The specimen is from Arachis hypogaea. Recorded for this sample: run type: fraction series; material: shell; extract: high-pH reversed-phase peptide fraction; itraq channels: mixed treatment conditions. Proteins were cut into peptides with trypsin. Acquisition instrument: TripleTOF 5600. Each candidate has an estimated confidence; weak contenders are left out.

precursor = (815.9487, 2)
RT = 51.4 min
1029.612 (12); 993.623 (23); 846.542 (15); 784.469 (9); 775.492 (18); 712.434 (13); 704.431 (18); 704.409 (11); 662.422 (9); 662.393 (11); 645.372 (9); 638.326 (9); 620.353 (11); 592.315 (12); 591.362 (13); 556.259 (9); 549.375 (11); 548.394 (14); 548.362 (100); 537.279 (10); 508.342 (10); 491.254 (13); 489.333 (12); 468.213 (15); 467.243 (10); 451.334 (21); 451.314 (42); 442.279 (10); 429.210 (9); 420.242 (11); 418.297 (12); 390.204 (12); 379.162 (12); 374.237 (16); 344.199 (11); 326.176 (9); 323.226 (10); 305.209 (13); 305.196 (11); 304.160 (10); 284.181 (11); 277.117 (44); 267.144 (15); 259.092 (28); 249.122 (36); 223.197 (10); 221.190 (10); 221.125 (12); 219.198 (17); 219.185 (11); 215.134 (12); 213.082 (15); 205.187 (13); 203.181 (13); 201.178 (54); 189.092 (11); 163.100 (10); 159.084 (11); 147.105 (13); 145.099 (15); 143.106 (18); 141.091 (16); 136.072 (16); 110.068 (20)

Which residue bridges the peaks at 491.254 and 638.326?
The gap amounts to 147.072; the matching residue is phenylalanine (F) at residue mass 147.068.

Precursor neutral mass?
1629.883 Da = 2 × (m/z − 1.00728).

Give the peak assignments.
548.362: y2, 277.117: b2, 451.314: y1, 249.122: a2, 993.623: y6, 775.492: y4, 846.542: y5, 491.254: b4, 390.204: b3, 662.422: y3, 638.326: b5

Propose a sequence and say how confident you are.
{"FELTFFALNPK(+304.21)": "almost certain"}